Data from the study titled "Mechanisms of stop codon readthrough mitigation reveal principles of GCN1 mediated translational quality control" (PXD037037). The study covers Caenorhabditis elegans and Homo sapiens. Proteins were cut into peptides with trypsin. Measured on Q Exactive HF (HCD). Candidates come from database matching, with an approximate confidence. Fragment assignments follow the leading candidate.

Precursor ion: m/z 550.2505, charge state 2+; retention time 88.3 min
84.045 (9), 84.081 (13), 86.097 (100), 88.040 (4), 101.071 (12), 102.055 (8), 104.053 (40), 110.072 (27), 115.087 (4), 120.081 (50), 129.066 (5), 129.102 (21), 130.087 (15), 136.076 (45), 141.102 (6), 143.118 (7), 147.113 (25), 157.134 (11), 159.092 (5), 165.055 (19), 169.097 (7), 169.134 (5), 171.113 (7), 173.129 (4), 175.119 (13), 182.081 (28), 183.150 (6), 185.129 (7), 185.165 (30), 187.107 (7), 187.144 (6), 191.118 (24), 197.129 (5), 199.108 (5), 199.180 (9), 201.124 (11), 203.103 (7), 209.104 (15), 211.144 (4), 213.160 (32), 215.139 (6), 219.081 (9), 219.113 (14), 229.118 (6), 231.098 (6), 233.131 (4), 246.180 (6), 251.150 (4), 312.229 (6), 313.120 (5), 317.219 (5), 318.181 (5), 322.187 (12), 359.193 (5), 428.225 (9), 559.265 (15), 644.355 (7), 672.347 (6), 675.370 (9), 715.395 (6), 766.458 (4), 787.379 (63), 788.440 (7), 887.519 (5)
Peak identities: y1 182.081 | y2 313.120 | b4 428.225 | b5 559.265 | b6 672.347 | b7 787.379 | a6 644.355 | imm. E-H2O 84.045 | imm. L/I 86.097 | imm. D 88.040 | imm. E 102.055 | imm. M 104.053 | imm. Y 136.076
Rank 1: RAAEMLDMY (0.95)
Precursor error: +2.4 ppm | Intensity explained: 38% | Bonds covered: 5 of 8 | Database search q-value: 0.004 | Protein's organism: Caenorhabditis elegans | Order not fixed by the main ion series: R1-E4
Another precursor seems to contribute: VLVLGETAAVK, charge 2, m/z 550.34; its peaks: y1 147.113 | b2 213.160 | y2 246.180 | b3 312.229 | y3 317.219 | y7 675.370 | y9 887.519